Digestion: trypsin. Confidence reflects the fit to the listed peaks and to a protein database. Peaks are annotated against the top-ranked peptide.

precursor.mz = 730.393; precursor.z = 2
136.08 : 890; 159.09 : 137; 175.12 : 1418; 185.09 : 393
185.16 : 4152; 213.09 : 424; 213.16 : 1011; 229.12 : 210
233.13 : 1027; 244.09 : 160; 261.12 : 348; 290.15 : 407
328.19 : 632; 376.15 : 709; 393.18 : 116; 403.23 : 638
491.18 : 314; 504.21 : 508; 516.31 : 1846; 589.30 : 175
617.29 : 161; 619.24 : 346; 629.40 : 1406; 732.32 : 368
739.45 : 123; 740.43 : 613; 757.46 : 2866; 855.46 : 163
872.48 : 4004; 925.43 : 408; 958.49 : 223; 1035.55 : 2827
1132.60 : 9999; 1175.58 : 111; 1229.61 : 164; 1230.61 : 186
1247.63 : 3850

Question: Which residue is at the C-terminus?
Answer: It is arginine (R).

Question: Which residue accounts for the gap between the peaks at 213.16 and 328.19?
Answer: Gap: 115.03 | Match: aspartate (D) | Residue mass: 115.03

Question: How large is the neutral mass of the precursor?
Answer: Subtract 1.00728 from the m/z and multiply the result by 2: 1458.771 Da.

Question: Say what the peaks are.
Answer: {"Imm-Y": 136.08, "y(1)": 175.12, "int DP-28": 185.09, "a(2)": 185.16, "int DP": 213.09, "b(2)": 213.16, "int ID": 229.12, "int PY-28": 233.13, "int DQ": 244.09, "int PY": 261.12, "y(2)": 290.15, "b(3)": 328.19, "int DPY": 376.15, "y(3)": 403.23, "int DPYD": 491.18, "int PYDQ": 504.21, "y(4)": 516.31, "int PYDQI": 617.29, "y(5)": 629.40, "y(6)-18": 739.45, "y(6)-17": 740.43, "y(6)": 757.46, "y(7)-17": 855.46, "y(7)": 872.48, "y(8)": 1035.55, "y(9)": 1132.60, "y(10)-18": 1229.61, "y(10)-17": 1230.61, "y(10)": 1247.63}

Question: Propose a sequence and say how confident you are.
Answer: VIDPYDQILLDR [confident]

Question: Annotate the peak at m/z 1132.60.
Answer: m/z 1132.60 is y(9): the last 9 residues (PYDQILLDR), charge 1+.

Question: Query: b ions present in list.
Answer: b2 and b3.